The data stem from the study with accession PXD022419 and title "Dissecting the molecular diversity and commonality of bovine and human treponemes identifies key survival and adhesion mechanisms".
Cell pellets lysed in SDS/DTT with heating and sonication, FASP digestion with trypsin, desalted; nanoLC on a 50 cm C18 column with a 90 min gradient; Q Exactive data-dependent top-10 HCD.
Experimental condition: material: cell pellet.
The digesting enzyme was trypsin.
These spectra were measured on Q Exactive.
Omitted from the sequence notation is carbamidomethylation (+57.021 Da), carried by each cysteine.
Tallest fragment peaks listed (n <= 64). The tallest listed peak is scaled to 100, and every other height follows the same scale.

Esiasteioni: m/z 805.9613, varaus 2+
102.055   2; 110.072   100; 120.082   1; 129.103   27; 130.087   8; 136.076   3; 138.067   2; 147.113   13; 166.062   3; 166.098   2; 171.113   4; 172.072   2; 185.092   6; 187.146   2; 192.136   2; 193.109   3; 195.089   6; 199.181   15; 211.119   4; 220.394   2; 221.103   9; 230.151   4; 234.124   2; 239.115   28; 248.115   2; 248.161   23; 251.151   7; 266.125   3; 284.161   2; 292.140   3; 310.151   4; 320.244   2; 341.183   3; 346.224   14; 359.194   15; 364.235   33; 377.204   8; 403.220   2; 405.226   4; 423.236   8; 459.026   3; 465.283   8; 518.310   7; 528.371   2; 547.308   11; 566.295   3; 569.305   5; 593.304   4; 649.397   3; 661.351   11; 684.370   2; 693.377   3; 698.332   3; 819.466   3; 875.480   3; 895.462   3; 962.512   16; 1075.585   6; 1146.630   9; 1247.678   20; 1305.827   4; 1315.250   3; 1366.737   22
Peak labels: 147.113 = y1 | 248.161 = y2 | 377.204 = y3 | 547.308 = y5 | 661.351 = y6 | 875.480 = y8 | 962.512 = y9 | 1075.585 = y10 | 1146.630 = y11 | 1247.678 = y12 | 364.235 = b3 | 465.283 = b4 | 649.397 = b6 | 129.103 = y1-H2O | 130.087 = y1-NH3 | 230.151 = y2-H2O | 359.194 = y3-H2O | 1366.737 = y13-H2O | 684.370 = y13-NH3^2 | 346.224 = b3-H2O | 518.310 = b5-H2O | 819.466 = b8-H2O | 199.181 = a2 | 171.113 = GI internal | 172.072 = NG internal | 211.119 = HT-CO internal | 221.103 = HT-H2O internal | 239.115 = HT internal | 251.151 = IH internal | 292.140 = HTA-H2O internal | 310.151 = HTA internal | 423.236 = IHTA internal | 102.055 = E immonium | 110.072 = H immonium
Putative IDs:
#1 LIHTALSTINGIETK (near certain)
Molecular formula: C71H123N19O23
Mass error: +2.6 ppm
Bonds covered: 10 of 14
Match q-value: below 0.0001
Stretches of unproven order: L1-H3, T8-I9, G11-I12